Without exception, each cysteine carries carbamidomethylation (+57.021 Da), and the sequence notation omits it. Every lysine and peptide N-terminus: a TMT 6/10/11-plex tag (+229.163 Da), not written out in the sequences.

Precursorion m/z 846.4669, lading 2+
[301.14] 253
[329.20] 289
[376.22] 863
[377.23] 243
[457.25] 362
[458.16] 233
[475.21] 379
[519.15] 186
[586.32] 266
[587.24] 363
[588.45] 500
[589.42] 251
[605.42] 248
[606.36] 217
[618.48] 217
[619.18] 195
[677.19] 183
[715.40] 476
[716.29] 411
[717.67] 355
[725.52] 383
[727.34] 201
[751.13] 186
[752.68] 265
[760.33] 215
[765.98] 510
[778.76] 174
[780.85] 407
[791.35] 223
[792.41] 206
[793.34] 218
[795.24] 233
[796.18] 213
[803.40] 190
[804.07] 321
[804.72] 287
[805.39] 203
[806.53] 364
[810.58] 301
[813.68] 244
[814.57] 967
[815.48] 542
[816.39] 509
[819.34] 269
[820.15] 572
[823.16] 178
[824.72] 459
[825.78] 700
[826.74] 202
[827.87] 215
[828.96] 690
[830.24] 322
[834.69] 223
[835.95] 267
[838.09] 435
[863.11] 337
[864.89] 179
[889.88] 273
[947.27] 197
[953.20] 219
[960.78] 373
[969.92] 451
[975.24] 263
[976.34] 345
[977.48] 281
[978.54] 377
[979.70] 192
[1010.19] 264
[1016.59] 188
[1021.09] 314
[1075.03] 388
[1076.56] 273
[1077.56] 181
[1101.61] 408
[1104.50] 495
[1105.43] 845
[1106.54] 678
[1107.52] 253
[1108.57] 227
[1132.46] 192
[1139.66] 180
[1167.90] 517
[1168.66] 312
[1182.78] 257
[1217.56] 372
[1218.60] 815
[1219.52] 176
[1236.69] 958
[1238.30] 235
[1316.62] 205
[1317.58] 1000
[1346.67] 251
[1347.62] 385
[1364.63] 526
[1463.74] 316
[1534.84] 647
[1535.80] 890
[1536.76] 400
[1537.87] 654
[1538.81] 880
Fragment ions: 376.22 is y1 +K, 475.21 is y2 +V, 588.45 is y3 +L, 618.48 is y8^2, 329.20 is b1 +V, 457.25 is b2 +Q, 586.32 is b3 +E, 715.40 is b4 +E, 1104.50 is b7 +EME, 1217.56 is b8 +L, 1316.62 is b9 +V, 1346.67 is y9-NH3, 1076.56 is a7, 377.23 is y1 13C, 589.42 is y3 13C
Match: VQEEEMELVK
Estimated probability: 99%
PTMs: only the fixed ones
Calculated monoisotopic mass: 1690.9217 Da
Mass error: -1.5 ppm
Intensity explained: 15%
Backbone bonds with an ion: 7 of 9
Organism: Mus musculus
Residues whose order the peaks leave open: E5-E7

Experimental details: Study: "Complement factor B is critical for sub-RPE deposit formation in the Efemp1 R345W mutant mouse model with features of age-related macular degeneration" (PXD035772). Sample origin: Mus musculus. For digestion, trypsin was used. Acquired on Orbitrap Fusion Lumos with CID. Expect fragment mass errors of up to 0.5 m/z.